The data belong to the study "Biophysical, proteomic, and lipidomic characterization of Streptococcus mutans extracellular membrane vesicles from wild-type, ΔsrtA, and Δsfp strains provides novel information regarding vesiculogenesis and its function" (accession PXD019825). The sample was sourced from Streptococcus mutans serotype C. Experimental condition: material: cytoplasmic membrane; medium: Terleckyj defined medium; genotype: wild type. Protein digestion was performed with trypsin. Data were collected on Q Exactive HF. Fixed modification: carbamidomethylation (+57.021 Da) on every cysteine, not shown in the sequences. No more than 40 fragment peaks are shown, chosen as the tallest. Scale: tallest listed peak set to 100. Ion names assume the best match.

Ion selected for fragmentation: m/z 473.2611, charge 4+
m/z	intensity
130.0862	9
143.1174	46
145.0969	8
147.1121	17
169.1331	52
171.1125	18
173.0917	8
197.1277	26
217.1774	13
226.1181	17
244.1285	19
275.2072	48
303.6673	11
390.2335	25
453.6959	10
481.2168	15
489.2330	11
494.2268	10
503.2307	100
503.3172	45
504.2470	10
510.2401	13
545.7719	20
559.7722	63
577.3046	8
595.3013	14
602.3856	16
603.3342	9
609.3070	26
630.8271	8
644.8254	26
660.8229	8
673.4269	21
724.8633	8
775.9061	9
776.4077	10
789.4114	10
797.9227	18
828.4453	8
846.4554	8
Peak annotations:
- 147.1121: y1
- 275.2072: y2
- 390.2335: y3
- 503.3172: y4
- 602.3856: y5
- 673.4269: y6
- 577.3046: y10++
- 797.9227: y15++
- 197.1277: b2
- 130.0862: y1-NH3
- 789.4114: y15-NH3++
- 169.1331: a2
- 226.1181: int. GSV-H2O
- 244.1285: int. GSV
Candidate: VPVPTGSVTELVAVLDKK, carrying a calcium ion in place of two protons (+37.947 Da) at an undetermined site (fairly confident)